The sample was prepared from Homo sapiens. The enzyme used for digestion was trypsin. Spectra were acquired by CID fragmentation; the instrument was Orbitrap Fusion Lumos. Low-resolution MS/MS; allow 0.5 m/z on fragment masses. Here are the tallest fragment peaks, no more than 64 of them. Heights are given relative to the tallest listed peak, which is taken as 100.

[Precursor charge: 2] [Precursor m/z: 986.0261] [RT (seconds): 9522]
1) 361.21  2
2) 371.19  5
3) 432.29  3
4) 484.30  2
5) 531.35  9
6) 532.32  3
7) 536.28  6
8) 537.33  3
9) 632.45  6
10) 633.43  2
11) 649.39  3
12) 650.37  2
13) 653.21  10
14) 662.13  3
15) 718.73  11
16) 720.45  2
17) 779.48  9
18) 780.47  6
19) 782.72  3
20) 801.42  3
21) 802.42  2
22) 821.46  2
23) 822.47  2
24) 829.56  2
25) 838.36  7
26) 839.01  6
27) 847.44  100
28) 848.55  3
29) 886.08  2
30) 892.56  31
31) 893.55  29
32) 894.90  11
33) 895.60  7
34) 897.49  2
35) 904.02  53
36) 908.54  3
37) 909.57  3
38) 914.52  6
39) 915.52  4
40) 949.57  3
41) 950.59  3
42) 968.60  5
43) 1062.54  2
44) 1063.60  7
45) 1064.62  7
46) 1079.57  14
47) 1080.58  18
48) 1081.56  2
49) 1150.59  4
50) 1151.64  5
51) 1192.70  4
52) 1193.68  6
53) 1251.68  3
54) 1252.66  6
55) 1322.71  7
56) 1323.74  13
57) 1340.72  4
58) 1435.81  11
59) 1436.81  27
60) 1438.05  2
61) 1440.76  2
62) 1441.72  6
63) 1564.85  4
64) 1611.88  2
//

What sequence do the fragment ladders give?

Neutral precursor mass: 1970.038 Da, from m/z 986.0261 at charge 2+.

y series, read from the C-terminus, starting from water plus a proton (19.018):
y ion 536.28: +517.26 = maybe C(+57.02) + K(+229.16); order not shown
y ion 649.39: +113.11 = L/I
y ion 720.45: +71.06 = A
y ion 821.46: +101.01 = T
y ion 908.54: +87.08 = S
y ion 1079.57: +171.03 = maybe G + N; order not shown
y ion 1192.70: +113.13 = L/I
y ion 1440.76: +248.06 = maybe F + T, or M(+15.99) + T; order not shown
Remainder from the last y ion to MH+: 530.28 = maybe D + W, after taking off the terminal +229.16; order not shown

b-ion series, N-terminus onward, starting at 1.007 (a proton):
b1 361.21: +360.20 = M with the terminal +229.16
b2 432.29: +71.08 = A
b3 531.35: +99.06 = V
b5 779.48: +248.13 = maybe F + T, or M(+15.99) + T; order not shown
b6 892.56: +113.08 = L/I
b7 949.57: +57.01 = G
b8 1063.60: +114.03 = N
b9 1150.59: +86.99 = S
b10 1251.68: +101.09 = T
b12 1435.81: +184.13 = maybe A + L/I, or P + S; order not shown
MH+ less water exceeds the last b ion by 517.22, corresponding to maybe C(+57.02) + K(+229.16); order not shown

Together the steps give [TMT6plex]-MAV<248.13>LGNSTAL<517.26>, with each open stretch written as its mass. L stands for leucine or isoleucine, which have the same mass.

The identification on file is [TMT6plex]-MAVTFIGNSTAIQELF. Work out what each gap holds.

The gap of 248.13 is TF, calculated 248.116.
The gap of 517.26 is QELF, calculated 517.254.
The peptide's calculated mass is 1970.039 Da.

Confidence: 99%
Fragment annotation: 536.28 -> y4, 649.39 -> y5, 720.45 -> y6, 821.46 -> y7, 908.54 -> y8, 1079.57 -> y10, 1192.70 -> y11, 1440.76 -> y13, 361.21 -> b1, 432.29 -> b2, 531.35 -> b3, 779.48 -> b5, 892.56 -> b6, 949.57 -> b7, 1063.60 -> b8, 1150.59 -> b9, 1251.68 -> b10, 1435.81 -> b12, 1062.54 -> y10-NH3, 532.32 -> b3+i, 909.57 -> y8+i